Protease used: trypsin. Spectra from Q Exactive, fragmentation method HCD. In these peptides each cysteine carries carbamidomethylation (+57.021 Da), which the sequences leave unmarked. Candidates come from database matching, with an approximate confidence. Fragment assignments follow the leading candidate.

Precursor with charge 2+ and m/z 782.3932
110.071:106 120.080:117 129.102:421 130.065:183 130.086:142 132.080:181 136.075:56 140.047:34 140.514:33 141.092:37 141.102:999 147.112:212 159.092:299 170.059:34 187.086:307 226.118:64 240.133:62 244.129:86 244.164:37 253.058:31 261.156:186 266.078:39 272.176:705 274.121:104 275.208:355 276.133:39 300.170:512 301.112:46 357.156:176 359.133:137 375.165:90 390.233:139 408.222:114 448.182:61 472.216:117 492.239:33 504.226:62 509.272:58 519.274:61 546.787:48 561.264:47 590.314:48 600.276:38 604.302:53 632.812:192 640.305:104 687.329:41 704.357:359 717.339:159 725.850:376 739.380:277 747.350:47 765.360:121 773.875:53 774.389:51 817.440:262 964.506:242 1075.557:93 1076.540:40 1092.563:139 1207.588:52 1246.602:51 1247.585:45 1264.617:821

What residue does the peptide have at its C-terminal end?
Lysine, K.

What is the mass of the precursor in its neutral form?
1562.772 Da, calculated as (m/z − 1.00728) × 2.

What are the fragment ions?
{"y1": 147.112, "y2": 275.208, "y3": 390.233, "y4": 519.274, "y5": 590.314, "y6": 704.357, "y7": 817.440, "y8": 964.506, "y9": 1092.563, "y9^2+": 546.787, "y10": 1207.588, "y10^2+": 604.302, "y11": 1264.617, "y11^2+": 632.812, "y12^2+": 725.850, "b2": 300.170, "b4": 472.216, "b5": 600.276, "b6": 747.350, "y1-H2O": 129.102, "y1-NH3": 130.086, "y6-NH3": 687.329, "y11-H2O": 1246.602, "y11-NH3": 1247.585, "y12-NH3^2+": 717.339, "a2": 272.176, "p-NH3^2+": 773.875, "internal DK": 244.129, "internal QF": 276.133, "internal GDQ": 301.112, "internal WGD": 359.133, "internal GDQF": 448.182, "immonium F": 120.080, "immonium W": 159.092}

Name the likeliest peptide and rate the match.
LWGDQFINAEDKK
Est. probability: 0.99

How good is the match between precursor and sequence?
m/z calculated: 782.3937. Resulting error: -0.7 ppm.

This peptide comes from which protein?
Tr-type G domain-containing protein (NEMVEDRAFT_v1g162182, A7RSB9), residues 236 to 248.

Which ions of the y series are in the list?
y1, y2, y3, y4, y5, y6, y7, y8, y9, y10, y11 and y12.